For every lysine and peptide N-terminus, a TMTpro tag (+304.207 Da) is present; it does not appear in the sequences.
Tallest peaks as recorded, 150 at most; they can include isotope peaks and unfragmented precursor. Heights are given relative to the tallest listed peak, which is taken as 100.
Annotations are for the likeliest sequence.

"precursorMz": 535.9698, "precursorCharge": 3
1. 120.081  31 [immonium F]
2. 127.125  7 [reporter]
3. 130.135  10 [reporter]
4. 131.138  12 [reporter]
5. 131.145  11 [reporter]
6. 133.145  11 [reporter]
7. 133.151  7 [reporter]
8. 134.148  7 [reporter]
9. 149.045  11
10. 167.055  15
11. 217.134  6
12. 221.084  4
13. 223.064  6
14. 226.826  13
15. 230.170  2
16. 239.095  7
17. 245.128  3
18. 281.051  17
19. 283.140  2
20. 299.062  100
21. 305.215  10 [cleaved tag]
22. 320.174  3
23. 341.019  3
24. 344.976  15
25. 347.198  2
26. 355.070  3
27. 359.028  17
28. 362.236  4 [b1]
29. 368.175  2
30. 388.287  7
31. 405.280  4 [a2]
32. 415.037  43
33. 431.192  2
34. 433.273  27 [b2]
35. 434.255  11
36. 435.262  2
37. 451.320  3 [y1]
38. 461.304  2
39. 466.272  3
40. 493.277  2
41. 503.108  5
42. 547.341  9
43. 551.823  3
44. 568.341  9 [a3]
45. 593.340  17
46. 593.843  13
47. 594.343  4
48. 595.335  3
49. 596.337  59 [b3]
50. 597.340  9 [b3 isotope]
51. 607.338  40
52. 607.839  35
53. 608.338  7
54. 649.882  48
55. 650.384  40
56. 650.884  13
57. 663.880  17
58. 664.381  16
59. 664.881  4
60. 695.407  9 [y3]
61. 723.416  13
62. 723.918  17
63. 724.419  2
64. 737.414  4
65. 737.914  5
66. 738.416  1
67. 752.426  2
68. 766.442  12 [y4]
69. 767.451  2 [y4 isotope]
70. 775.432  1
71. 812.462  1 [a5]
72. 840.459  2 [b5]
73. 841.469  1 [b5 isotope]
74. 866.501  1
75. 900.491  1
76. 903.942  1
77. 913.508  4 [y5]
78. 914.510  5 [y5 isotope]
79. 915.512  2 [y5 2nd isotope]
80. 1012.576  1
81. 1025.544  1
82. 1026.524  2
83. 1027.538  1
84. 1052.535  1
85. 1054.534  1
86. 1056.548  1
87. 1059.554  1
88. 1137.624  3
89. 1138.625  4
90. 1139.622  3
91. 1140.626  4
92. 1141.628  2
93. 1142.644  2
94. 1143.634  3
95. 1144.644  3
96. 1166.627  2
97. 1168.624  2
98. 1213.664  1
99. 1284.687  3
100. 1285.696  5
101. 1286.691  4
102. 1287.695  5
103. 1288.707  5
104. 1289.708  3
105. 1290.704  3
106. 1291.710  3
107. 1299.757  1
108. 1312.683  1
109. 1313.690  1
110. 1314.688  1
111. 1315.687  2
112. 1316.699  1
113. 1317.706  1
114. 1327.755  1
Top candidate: GAYPFAD(-h2o)FK
Probability correct: 75%
Neutral mass: 1604.888 Da

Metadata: Cleavage enzyme: trypsin. The instrument in this experiment was Orbitrap Fusion Lumos.